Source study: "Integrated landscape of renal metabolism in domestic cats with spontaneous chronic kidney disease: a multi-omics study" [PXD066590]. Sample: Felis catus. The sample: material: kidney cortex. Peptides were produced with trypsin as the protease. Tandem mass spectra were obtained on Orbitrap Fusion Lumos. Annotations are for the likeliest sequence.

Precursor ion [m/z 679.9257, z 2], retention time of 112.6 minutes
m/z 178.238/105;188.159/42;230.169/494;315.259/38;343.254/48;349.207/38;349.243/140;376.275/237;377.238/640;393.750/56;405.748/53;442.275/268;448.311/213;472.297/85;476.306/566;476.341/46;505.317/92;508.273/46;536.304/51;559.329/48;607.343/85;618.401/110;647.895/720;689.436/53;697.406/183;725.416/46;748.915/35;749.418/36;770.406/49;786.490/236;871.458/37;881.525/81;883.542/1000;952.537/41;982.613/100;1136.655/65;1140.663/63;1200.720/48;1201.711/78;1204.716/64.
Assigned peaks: 376.275 [y1 +K[+229.1629]], 505.317 [y2 +E], 618.401 [y3 +L], 689.436 [y4 +A], 786.490 [y5 +P], 393.750 [y5^2+], 883.542 [y6 +P], 442.275 [y6^2+], 982.613 [y7 +V], 377.238 [b1 +[+229.1629]-F], 476.306 [b2 +V], 349.243 [a1], 448.311 [a2], 508.273 [int. PPALE], 230.169 [whole tag]
Match: [+229.1629]-FVPPALEK[+229.1629] (0.99)
Calculated monoisotopic mass: 1357.8375 Da
Error: -0.5 ppm
Matched intensity: 66%
Bonds covered: 7 of 7
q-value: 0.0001
Species: Felis catus
Neutral mass: 1357.837 Da
Stretches of unproven order: none
Likely co-fragmented peptide: [+229.1629]-LEPQIAVANTYAC[+57.0215]K[+229.1629] (3+), giving 472.297 [b2], 536.304 [y2], 607.343 [y3], 697.406 [b4], 770.406 [y4], 871.458 [y5], 881.525 [b6]